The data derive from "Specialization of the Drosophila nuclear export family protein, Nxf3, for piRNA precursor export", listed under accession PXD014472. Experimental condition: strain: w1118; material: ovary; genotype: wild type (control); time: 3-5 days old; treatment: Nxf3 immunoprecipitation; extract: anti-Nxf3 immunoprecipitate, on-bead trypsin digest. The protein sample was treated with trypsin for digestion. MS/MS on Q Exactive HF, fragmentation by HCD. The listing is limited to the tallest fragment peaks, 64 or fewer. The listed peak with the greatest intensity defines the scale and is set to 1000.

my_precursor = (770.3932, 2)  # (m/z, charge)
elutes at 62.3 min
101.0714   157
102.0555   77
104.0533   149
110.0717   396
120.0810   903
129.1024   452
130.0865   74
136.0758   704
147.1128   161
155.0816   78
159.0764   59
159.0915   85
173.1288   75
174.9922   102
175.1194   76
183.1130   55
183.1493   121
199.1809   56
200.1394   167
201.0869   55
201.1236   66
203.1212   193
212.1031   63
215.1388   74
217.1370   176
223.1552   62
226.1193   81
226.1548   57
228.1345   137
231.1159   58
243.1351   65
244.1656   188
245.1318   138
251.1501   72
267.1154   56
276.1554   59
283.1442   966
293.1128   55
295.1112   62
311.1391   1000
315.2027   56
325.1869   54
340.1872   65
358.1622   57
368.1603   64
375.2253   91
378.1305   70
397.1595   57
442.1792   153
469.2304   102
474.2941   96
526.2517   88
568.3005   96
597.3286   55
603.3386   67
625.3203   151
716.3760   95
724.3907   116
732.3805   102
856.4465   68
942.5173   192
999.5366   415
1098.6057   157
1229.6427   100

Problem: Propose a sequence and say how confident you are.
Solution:
#1 FYMVGPIEEVVEK	99%

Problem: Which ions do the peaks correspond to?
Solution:
ion	m/z
y1	147.11
y2	276.16
y3	375.23
y4	474.29
y5	603.34
y6	732.38
y8	942.52
y9	999.54
y10	1098.61
y11	1229.64
b2	311.14
b3	442.18
y1-H2O	129.10
y1-NH3	130.09
a2	283.14
int(GP)	155.08
int(MV-CO)	203.12
int(IE-CO)	215.14
int(MV)	231.12
int(IE)	243.14
int(YM-CO)	267.12
int(YM)	295.11
int(PIE)	340.19
int(EEV)	358.16
int(PIEE)	469.23
int(PIEEV)	568.30
immonium E	102.06
immonium M	104.05
immonium F	120.08
immonium Y	136.08

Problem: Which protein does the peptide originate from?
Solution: ATP synthase subunit beta, mitochondrial (ATPsynbeta, Q05825), residues 484 to 496; the same sequence is also encoded elsewhere (other genes: 1).

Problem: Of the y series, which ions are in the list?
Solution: y1, y2, y3, y4, y5, y6, y8, y9, y10 and y11.

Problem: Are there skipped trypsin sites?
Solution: No missed sites.